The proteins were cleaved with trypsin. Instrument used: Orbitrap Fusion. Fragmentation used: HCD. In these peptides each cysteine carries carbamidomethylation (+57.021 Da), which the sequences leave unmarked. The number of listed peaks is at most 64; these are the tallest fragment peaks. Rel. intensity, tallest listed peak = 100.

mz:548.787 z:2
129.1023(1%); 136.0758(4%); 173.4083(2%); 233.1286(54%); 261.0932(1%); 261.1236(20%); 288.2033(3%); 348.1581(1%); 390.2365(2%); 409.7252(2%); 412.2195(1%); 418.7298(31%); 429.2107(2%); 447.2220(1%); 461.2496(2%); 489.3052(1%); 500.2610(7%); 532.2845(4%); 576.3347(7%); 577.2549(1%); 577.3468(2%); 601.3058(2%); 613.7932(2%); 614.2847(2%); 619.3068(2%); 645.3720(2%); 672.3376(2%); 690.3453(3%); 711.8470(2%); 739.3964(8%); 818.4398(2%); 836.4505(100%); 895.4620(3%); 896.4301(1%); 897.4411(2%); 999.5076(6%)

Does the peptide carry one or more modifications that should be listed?
The answer is no.

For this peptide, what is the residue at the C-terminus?
Lysine, i.e. K.

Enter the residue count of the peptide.
It contains 10 residues.

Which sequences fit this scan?
PYPYSVTAAK
How sure: 0.99

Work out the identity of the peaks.
* 390.2365 = y_4+
* 489.3052 = y_5+ +V
* 576.3347 = y_6+ +S
* 739.3964 = y_7+ +Y
* 836.4505 = y_8+ +P
* 418.7298 = y_8++
* 999.5076 = y_9+ +Y
* 500.2610 = y_9++
* 261.1236 = b_2+ +PY
* 129.1023 = y_1-H2O+
* 818.4398 = y_8-H2O+
* 409.7252 = y_8-H2O++
* 233.1286 = a_2+
* 348.1581 = internal-PYS
* 447.2220 = internal-PYSV
* 619.3068 = internal-PYSVTA
* 136.0758 = imm(Y)

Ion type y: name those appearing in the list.
y4, y5, y6, y7, y8 and y9.

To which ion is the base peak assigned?
Peak m/z 836.4505 -> y_8+: the last 8 residues (PYSVTAAK), charge 1+.

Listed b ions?
b2.